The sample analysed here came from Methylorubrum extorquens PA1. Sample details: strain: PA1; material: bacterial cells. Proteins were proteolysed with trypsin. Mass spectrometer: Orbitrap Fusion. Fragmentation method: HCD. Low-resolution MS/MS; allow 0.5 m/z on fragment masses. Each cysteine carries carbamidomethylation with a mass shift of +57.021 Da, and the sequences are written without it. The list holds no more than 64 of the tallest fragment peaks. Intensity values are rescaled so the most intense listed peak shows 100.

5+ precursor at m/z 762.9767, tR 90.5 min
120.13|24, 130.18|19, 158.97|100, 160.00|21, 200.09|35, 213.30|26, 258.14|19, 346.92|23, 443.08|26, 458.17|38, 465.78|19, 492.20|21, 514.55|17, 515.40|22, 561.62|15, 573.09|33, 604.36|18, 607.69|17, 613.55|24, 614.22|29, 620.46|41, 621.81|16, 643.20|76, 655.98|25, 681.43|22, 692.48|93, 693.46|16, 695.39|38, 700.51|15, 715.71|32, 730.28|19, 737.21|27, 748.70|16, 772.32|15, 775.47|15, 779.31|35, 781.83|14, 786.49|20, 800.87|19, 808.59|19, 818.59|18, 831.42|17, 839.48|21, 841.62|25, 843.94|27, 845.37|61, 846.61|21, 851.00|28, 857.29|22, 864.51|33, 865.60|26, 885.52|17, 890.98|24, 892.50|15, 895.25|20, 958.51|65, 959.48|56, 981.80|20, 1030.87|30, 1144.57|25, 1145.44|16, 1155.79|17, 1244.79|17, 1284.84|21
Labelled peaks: 458.17: y4, 692.48: y6 +PH, 346.92: y6++, 864.51: y8 +TA, 1284.84: y23++, 845.37: b8, 958.51: b9 +I, 1144.57: b10 +W, 573.09: b10++, 981.80: b17++ or y18++, 120.13: immonium F, 693.46: y6 13C, 1145.44: b10 13C
Best hit: TGHDTADFIWVPDYDDLRGPNVFTTLTAPHPVSR - 90%
Chemical formula: C172H252N46O53
Intensity explained: 27%
Order not fixed by the main ion series: T1-F8, P12-L26, T27-A28, P29-H30, P31-R34